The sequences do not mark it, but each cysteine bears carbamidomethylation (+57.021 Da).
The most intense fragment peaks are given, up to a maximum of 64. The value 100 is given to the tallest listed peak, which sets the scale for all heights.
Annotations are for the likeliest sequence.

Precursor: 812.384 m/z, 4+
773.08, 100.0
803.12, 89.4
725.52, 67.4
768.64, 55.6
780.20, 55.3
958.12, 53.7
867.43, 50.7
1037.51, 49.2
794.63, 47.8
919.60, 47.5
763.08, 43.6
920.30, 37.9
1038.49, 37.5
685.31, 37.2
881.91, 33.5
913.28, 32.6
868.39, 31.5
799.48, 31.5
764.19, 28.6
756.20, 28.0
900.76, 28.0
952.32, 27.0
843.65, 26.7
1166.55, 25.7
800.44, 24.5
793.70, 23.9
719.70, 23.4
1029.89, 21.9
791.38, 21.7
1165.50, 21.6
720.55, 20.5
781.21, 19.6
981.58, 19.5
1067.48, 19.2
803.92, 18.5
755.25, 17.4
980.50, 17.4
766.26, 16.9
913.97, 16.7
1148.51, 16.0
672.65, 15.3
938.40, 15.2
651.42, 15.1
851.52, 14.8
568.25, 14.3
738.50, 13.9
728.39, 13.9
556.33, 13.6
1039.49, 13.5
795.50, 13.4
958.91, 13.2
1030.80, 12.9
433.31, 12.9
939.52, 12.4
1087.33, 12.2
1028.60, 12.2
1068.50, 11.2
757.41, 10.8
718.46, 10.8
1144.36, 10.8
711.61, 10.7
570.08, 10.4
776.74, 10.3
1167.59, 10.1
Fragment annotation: 556.33 is y4, 568.25 is y15 3+, 718.46 is b8, 725.52 is y19 3+ or y13 2+, 728.39 is y6, 763.08 is y20 3+, 851.52 is y15 2+, 881.91 is y23 3+, 1144.36 is y20 2+ or b22-H2O 2+
Proposed peptides:
1. SASEDGGNNQINCVVN(deam)HPTLPVTITAHEDR	possible, 55%
2. SASEDGGNNQIN(deam)CVVNHPTLPVTITAHEDR	unlikely, 15%
3. SASEDGGNNQINCVVNHPTLPVTITAHEDR selected as M+1	unlikely, 10%
4. SASEDGGNN(deam)QINCVVNHPTLPVTITAHEDR	unlikely, 5%

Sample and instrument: Source species: Magallana gigas. Recorded for this sample: material: gill mitochondria; extract: phosphoprotein-enriched mitochondrial proteins. The protein sample was treated with trypsin for digestion. The fragment scans are low resolution (about ±0.5 m/z).